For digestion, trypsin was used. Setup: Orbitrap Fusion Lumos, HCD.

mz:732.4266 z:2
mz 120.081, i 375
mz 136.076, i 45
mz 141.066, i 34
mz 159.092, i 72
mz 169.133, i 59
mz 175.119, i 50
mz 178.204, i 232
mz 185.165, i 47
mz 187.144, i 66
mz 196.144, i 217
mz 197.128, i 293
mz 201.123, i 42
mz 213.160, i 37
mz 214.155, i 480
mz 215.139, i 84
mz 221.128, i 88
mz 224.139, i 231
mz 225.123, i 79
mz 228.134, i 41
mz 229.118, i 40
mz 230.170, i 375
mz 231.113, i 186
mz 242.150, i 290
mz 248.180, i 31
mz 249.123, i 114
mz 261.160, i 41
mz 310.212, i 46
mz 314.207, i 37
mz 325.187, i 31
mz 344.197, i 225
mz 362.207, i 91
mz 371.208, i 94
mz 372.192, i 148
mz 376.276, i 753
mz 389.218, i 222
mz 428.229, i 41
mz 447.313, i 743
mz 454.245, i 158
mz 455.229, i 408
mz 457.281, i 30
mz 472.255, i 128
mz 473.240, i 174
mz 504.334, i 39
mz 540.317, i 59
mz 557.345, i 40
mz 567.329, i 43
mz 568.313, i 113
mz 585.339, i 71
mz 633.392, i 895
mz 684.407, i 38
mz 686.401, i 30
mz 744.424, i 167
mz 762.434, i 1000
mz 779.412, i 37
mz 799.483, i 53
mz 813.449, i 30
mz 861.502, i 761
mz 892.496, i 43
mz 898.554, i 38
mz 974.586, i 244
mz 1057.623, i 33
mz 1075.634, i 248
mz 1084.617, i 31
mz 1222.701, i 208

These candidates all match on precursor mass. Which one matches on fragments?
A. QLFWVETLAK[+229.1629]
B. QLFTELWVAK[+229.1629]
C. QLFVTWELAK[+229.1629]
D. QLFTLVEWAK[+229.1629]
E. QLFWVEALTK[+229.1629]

Pick D, QLFTLVEWAK[+229.1629].

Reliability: firm
Ion assignments: 120.081 is immonium F, 159.092 is immonium W, 185.165 is int(LV-CO), 187.144 is int(TL-CO), 197.128 is int(TL-H2O), 201.123 is int(VE-CO), 213.160 is int(LV), 214.155 is a2, 215.139 is int(TL), 221.128 is int(FT-CO), 224.139 is b2-H2O, 225.123 is b2-NH3, 229.118 is int(VE), 230.170 is cleaved tag, 231.113 is int(FT-H2O), 242.150 is b2, 249.123 is int(FT), 261.160 is int(LF), 314.207 is int(TLV), 344.197 is int(LFT-H2O), 362.207 is int(LFT), 371.208 is b3-H2O, 372.192 is b3-NH3, 376.276 is y1, 389.218 is b3, 447.313 is y2, 472.255 is b4-H2O, 473.240 is b4-NH3, 585.339 is b5-H2O, 633.392 is y3, 684.407 is b6-H2O, 744.424 is y4-H2O, 762.434 is y4, 813.449 is b7-H2O, 861.502 is y5, 974.586 is y6, 1057.623 is y7-H2O, 1075.634 is y7, 1222.701 is y8